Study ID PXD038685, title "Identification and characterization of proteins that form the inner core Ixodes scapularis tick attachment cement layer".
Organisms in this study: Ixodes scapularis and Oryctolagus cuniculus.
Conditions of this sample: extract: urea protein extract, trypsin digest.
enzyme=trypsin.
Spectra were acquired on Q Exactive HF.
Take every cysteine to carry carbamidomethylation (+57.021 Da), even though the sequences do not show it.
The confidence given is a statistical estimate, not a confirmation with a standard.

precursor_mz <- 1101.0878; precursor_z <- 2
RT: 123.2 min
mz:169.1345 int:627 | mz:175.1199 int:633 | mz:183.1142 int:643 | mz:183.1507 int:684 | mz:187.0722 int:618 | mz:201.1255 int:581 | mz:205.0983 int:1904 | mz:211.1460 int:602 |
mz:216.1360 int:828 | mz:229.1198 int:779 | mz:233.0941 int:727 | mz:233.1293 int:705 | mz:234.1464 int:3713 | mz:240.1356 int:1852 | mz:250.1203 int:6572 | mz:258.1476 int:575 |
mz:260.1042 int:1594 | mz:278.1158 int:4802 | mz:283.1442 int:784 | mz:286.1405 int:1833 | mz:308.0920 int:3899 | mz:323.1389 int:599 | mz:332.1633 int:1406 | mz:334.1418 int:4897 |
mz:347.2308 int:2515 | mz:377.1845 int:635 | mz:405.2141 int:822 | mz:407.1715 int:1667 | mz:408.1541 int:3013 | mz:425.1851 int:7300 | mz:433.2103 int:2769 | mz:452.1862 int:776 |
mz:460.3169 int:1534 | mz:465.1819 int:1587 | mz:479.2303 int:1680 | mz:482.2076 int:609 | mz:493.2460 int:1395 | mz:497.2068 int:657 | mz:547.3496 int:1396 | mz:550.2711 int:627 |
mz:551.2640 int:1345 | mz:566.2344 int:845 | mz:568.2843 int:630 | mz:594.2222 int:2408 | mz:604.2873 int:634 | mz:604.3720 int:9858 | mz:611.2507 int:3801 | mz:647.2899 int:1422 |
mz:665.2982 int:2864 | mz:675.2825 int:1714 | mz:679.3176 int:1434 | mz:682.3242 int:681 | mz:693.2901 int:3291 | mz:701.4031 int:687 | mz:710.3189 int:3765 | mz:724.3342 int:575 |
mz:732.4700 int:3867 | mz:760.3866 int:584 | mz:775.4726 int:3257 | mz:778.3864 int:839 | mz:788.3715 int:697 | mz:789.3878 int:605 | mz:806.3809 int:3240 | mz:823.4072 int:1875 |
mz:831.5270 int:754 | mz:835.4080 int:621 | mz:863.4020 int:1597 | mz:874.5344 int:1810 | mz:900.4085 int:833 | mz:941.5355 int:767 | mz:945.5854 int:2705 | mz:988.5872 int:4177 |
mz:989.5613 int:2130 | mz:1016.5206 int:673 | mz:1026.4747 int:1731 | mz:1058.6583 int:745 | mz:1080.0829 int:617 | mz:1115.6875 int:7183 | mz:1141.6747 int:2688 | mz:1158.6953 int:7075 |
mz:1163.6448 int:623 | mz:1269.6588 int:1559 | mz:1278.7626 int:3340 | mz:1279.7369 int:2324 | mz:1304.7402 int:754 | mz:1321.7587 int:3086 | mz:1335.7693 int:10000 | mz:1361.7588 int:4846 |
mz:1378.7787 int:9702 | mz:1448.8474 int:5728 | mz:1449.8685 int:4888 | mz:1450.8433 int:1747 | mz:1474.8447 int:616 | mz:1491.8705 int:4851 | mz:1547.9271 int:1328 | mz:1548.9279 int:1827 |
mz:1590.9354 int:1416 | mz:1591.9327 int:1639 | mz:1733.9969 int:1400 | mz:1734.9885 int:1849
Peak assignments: none
Hits: unidentified